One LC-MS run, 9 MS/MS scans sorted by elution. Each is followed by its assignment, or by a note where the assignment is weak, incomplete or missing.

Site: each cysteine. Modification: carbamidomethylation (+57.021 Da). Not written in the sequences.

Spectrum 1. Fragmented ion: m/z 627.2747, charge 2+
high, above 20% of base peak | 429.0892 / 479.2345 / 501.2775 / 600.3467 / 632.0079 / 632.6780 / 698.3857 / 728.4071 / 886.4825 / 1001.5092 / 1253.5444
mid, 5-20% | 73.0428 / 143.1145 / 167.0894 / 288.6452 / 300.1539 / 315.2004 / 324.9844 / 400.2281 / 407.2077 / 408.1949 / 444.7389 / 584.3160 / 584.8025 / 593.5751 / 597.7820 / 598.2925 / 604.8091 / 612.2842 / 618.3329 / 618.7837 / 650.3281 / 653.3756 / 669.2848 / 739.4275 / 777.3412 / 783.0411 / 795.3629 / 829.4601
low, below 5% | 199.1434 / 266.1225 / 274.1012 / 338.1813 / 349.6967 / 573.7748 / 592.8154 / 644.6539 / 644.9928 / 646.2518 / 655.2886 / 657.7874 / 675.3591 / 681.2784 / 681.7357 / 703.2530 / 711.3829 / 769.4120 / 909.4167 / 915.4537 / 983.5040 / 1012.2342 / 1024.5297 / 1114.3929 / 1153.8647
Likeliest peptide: ENNQVDDYTR - low, 60%
Identified fragments: 1253.5444 (p), 669.2848 (y5)

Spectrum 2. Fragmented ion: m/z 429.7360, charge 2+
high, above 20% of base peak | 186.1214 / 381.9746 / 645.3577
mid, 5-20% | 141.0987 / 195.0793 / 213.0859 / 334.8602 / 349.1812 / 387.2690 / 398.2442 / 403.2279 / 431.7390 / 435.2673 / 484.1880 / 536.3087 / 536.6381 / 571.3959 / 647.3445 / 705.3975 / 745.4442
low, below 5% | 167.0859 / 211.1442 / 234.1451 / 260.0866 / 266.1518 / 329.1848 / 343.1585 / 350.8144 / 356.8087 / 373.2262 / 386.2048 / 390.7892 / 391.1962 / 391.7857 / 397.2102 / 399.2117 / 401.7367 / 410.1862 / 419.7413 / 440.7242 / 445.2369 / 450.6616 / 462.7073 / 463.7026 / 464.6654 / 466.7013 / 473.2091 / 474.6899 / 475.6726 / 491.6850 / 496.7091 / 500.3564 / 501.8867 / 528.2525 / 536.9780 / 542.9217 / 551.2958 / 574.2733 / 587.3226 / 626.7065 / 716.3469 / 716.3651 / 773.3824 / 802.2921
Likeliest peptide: VGGEEVLR - medium, 75%
Identified fragments: 645.3577 (y5), 186.1214 (a3), 387.2690 (y3), 343.1585 (b4)

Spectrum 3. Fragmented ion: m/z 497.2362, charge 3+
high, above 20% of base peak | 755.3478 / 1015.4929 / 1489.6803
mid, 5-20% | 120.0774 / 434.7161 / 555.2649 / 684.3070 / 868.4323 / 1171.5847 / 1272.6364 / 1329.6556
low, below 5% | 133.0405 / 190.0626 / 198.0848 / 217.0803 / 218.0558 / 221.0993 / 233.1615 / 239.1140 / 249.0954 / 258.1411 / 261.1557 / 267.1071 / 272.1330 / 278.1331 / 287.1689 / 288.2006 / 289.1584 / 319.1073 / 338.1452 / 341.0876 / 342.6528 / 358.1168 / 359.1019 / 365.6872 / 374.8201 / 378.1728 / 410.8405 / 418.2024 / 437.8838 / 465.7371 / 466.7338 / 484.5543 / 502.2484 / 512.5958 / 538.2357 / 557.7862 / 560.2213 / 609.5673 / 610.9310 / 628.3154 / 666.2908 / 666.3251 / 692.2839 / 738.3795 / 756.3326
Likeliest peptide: CGTGVFLAEHENR - high, 99%
PTMs: only the fixed ones; Theoretical neutral mass: 1488.6780 Da; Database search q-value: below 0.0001
Identified fragments: 1489.6803 (p), 755.3478 (y6), 1015.4929 (y8), 1171.5847 (y10), 555.2649 (y4), 684.3070 (y5), 868.4323 (y7), 1272.6364 (y11), 434.7161 (y7(2+)), 1329.6556 (y12), 418.2024 (y3), 378.1728 (y6(2+)), 289.1584 (y2), 267.1071 (EH internal), 278.1331 (y4(2+)), 319.1073 (b3), 557.7862 (y9(2+)), 218.0558 (b2), 133.0405 (a1), 190.0626 (a2), 338.1452 (AEH internal), 666.2908 (y5-18), 538.2357 (y4-17), 358.1168 (b4-18), 628.3154 (y11-17(2+)), 239.1140 (EH-28 internal), 272.1330 (y2-17), 342.6528 (y5(2+))

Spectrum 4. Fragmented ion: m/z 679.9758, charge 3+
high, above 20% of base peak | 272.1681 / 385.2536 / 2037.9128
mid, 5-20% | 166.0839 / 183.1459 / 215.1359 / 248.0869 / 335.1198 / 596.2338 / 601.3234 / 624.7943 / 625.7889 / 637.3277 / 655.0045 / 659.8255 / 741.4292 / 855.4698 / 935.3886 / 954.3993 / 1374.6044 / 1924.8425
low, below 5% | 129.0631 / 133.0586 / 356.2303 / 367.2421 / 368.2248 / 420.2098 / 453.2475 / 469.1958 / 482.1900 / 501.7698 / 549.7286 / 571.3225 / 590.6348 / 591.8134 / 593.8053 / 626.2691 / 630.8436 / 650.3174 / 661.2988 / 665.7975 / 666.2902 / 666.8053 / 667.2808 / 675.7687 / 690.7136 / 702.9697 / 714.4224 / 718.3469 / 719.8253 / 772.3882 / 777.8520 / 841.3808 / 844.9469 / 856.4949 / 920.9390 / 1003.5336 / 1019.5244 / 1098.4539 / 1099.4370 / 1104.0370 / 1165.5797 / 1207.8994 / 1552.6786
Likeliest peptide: LGGEENGGIIYGDHQYCR - fairly high, 90%
PTMs: only the fixed ones; Theoretical neutral mass: 2036.9010 Da; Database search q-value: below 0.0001
Identified fragments: 2037.9128 (p), 935.3886 (y7), 1924.8425 (y17), 954.3993 (y17-17(2+)), 1098.4539 (y8), 841.3808 (y14(2+)), 626.2691 (y4), 719.8253 (y12(2+)), 549.7286 (y8(2+))

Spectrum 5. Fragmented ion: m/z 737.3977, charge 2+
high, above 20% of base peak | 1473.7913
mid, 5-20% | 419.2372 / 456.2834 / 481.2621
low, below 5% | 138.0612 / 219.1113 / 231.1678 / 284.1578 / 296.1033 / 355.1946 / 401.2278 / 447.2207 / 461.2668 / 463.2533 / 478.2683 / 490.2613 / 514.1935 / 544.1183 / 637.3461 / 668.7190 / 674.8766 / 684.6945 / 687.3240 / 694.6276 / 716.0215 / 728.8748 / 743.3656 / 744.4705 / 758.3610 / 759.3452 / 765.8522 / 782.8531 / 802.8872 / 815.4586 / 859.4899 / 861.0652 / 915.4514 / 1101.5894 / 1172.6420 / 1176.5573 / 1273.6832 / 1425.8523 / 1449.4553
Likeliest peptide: VTTANQDVALSNIK - fairly high, 90%
PTMs: none; Theoretical neutral mass: 1472.7835 Da; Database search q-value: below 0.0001
Identified fragments: 1473.7913 (p), 461.2668 (y4), 637.3461 (y12(2+)), 1101.5894 (y10), 859.4899 (y8), 1172.6420 (y11), 284.1578 (b3-18), 1273.6832 (y12), 355.1946 (b4-18), 744.4705 (y7), 728.8748 (p-17(2+))

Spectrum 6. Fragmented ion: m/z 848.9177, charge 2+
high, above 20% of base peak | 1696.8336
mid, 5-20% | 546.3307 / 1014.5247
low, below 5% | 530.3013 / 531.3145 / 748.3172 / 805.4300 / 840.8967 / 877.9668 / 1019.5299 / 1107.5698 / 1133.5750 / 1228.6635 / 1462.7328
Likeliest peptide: YASELNDVDELSITK - fairly high, 90%
PTMs: none; Theoretical neutral mass: 1695.8203 Da; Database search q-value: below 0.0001
Identified fragments: 1696.8336 (p), 1133.5750 (y10), 1228.6635 (y11-18), 805.4300 (y7), 1462.7328 (y13), 1019.5299 (y9)

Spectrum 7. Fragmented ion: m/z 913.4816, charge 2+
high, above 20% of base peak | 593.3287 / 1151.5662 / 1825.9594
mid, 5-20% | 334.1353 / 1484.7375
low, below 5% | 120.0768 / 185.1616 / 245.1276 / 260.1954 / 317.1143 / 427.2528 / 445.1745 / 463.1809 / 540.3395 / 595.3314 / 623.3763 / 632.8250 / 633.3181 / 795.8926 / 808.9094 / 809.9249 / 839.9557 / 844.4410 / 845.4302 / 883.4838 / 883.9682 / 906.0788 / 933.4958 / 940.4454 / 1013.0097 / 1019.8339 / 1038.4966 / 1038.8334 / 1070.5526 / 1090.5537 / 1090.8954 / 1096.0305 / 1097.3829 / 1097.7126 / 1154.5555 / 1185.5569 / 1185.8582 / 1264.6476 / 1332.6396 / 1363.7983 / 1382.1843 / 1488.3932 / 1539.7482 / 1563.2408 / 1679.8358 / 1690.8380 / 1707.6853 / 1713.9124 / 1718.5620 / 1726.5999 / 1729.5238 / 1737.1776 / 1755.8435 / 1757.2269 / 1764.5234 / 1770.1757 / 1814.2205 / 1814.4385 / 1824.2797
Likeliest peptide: VVLDITDKPPATIEWE - fairly high, 90%
PTMs: none; Theoretical neutral mass: 1824.9509 Da; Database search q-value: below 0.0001
Identified fragments: 1825.9594 (p), 334.1353 (y2), 839.9557 (b15(2+)), 1363.7983 (b13), 1070.5526 (y9), 463.1809 (y3), 540.3395 (b5), 623.3763 (b6-18), 427.2528 (b4), 1185.5569 (y10), 445.1745 (y3-18)

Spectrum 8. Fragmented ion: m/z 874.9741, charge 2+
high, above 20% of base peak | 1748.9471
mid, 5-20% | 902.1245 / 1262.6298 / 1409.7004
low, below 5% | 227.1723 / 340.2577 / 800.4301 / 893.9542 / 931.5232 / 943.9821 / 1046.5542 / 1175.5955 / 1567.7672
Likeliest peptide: LLLFSEDGTNLGGLATK - fairly high, 90%
PTMs: none; Theoretical neutral mass: 1747.9356 Da; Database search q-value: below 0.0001
Identified fragments: 1748.9471 (p), 1262.6298 (y13), 1409.7004 (y14), 1046.5542 (y11), 340.2577 (b3), 800.4301 (b7-18), 931.5232 (y10), 1175.5955 (y12)

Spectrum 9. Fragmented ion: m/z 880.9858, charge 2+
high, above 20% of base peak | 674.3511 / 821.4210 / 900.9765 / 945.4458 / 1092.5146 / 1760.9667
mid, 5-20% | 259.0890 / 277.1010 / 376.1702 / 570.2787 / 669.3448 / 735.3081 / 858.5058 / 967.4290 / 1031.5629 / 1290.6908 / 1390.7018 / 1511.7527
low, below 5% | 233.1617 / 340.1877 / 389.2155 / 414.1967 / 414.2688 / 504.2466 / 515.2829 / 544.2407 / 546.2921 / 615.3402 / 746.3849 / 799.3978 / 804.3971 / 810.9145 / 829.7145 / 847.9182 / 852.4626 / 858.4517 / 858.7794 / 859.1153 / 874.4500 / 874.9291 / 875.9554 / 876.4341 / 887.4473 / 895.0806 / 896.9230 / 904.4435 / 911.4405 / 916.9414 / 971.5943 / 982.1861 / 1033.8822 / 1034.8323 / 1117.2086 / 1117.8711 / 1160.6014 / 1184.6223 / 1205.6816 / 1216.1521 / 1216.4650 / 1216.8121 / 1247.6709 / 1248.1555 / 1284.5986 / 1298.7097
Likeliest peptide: EVVDIYSSLEVLPGLK - low, 60%
Identified fragments: 1760.9667 (p), 1205.6816 (y11), 414.2688 (y4)

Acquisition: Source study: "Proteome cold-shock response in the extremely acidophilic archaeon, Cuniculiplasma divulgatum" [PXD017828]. The biological material was derived from Cuniculiplasma divulgatum. The study asks how the acidophilic archaeon Cuniculiplasma divulgatum responds to a short cold shock. Triplicate exponential cultures grown at 37 °C were split; one half was placed at 0 °C for 3 h while the other half stayed at 37 °C, and intracellular proteomes were compared by label-free quantification. The digesting enzyme was trypsin.